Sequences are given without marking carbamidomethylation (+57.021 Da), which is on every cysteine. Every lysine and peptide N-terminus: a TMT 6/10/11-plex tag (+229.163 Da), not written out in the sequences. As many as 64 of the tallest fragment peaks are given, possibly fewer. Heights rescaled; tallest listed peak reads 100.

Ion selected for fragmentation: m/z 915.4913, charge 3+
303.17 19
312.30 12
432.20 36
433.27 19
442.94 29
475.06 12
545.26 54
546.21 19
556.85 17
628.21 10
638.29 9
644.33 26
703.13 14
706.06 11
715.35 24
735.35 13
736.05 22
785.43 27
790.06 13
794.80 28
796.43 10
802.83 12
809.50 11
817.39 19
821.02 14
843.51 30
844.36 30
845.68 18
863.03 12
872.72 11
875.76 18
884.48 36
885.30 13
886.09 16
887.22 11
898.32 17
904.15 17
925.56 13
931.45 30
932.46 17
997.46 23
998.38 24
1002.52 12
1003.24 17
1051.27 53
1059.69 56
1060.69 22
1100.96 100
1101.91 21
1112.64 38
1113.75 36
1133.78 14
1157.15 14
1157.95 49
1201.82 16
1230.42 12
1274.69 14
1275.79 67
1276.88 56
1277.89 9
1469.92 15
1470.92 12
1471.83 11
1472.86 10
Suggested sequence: AIEELVLDYPVDVGASEAVLEQR
Match confidence: very strong
Chemical formula: C119[13C]4H199N28[15N]O41
Calculated mass: 2743.4483 Da
Error: +1.4 ppm
Explained intensity: 56%
Bond coverage: 13 of 22
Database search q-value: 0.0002
Protein: Uncharacterized protein (PAPYR_3250, A0ABQ8USA5)
Organism: Paratrimastix pyriformis
Measured neutral mass: 2743.452 Da
Order not fixed by the main ion series: A1-L5, P10-V13, S16-E17, Q22-R23
Interpreted peaks:
303.17 19 y2
312.30 12 unknown
432.20 36 y3
433.27 19 unknown
442.94 29 unknown
475.06 12 unknown
545.26 54 y4
546.21 19 y4 isotope
556.85 17 unknown
628.21 10 unknown
638.29 9 unknown
644.33 26 y5
703.13 14 unknown
706.06 11 unknown
715.35 24 y6
735.35 13 y14++
736.05 22 unknown
785.43 27 b5
790.06 13 unknown
794.80 28 unknown
796.43 10 unknown
802.83 12 unknown
809.50 11 unknown
817.39 19 y15++
821.02 14 unknown
843.51 30 b13++
844.36 30 unknown
845.68 18 unknown
863.03 12 b14-H2O++
872.72 11 unknown
875.76 18 unknown
884.48 36 b6
885.30 13 b6 isotope
886.09 16 unknown
887.22 11 unknown
898.32 17 unknown
904.15 17 unknown
925.56 13 unknown
931.45 30 y8
932.46 17 y8 isotope
997.46 23 b7
998.38 24 unknown
1002.52 12 y9
1003.24 17 unknown
1051.27 53 b18++
1059.69 56 y10
1060.69 22 y10 isotope
1100.96 100 b19++
1101.91 21 unknown
1112.64 38 b8
1113.75 36 unknown
1133.78 14 unknown
1157.15 14 b20++ or y21-H2O++
1157.95 49 unknown
1201.82 16 unknown
1230.42 12 unknown
1274.69 14 unknown
1275.79 67 b9
1276.88 56 b9 isotope
1277.89 9 unknown
1469.92 15 unknown
1470.92 12 unknown
1471.83 11 unknown
1472.86 10 unknown

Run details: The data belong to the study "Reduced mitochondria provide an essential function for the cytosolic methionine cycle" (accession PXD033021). Organism of origin: Paratrimastix pyriformis. Experimental condition: material: cells; tmt channels: differential centrifugation subcellular fractions (LOPIT). Protease used: trypsin. Instrument used: Orbitrap Fusion. Fragmentation used: CID. Fragment m/z values are accurate only to about 0.5.